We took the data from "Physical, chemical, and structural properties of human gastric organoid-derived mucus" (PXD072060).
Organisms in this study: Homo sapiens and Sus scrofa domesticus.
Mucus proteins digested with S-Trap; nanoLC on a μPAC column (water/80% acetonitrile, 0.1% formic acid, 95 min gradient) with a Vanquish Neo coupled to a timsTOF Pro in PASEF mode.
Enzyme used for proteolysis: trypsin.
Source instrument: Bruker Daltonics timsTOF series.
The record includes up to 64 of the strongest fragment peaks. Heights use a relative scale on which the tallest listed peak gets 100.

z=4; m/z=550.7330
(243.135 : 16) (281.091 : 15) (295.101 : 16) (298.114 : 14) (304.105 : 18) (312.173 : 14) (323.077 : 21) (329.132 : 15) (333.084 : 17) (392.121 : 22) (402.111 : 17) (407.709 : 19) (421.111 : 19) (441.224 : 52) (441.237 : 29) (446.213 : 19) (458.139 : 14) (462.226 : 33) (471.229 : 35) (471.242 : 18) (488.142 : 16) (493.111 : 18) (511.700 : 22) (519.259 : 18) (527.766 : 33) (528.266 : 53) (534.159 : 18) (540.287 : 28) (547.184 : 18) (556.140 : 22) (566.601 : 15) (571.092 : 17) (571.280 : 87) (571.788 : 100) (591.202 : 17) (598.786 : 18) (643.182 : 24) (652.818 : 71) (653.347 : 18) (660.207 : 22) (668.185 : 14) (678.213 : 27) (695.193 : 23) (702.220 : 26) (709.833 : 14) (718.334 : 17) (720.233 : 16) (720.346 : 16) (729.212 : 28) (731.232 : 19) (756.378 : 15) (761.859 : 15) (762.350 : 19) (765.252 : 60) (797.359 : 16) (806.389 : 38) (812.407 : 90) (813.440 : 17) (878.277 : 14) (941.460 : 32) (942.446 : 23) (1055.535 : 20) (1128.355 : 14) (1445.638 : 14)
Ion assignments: y2 +HR 312.17, y3 +E 441.22, y4 +V 540.29, y7 +GNT 812.41, y8 +E 941.46, y8^2 471.23, y9^2 +L 527.77, y10^2 +S 571.28, y11^2 +Y 652.82, y12^2 +M 718.33, y13^2 +S 761.86, b7 678.21, b8 +S 765.25, y8-H2O^2 462.23, y9-NH3^2 519.26, y12-NH3^2 709.83, b7-H2O 660.21, b9-H2O 878.28, b11-H2O 1128.36, a3 304.11, internal-LE 243.14
Matches:
* GNC(cam)GDSSSMYSLEGNTVEHR (confident, 99%)
Modifications: carbamidomethylation on C3 | Molecular formula: C86H134N28O36S2 | Theoretical neutral mass: 2198.8957 Da | Backbone bonds with an ion: 10 of 19 | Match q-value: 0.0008 | Protein: Mucin-5AC (MUC5AC, P98088) | Position in protein: 5559-5578 | Species: Homo sapiens